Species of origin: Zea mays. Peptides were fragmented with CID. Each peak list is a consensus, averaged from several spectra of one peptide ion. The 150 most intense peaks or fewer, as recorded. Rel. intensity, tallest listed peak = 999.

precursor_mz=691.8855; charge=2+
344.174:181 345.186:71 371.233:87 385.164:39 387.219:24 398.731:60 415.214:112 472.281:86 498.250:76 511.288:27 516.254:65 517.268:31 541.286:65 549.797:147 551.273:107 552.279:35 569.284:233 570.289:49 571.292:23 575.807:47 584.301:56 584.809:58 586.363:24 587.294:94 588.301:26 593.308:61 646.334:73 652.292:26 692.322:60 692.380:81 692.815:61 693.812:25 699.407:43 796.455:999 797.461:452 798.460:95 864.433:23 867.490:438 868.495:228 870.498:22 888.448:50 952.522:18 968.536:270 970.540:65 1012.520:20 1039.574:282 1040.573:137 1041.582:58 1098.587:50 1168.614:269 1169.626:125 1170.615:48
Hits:
#1 TLEATAPNLTPVR - very strong
Calculated monoisotopic mass: 1381.7565 Da
Matched intensity: 80%
Order not shown by the fragments: T1-L2, N8-L9, P11-R13
Matched peaks:
  371.233 y3
  472.281 y4
  699.407 y6
  796.455 y7
  398.731 y7++
  867.490 y8
  968.536 y9
  1039.574 y10
  1168.614 y11
  584.809 y11++
  344.174 b3
  415.214 b4
  516.254 b5
  587.294 b6
  1012.520 b10
  511.288 y10-H2O++
  575.807 y11-H2O++
  498.250 b5-H2O
  569.284 b6-H2O
  387.219 a4
  570.289 b6-H2O 13C
  571.292 b6-H2O 13C2
  588.301 b6 13C
  797.461 y7 13C
  798.460 y7 13C2
  868.495 y8 13C
  1040.573 y10 13C
  1041.582 y10 13C2
  1169.626 y11 13C
  1170.615 y11 13C2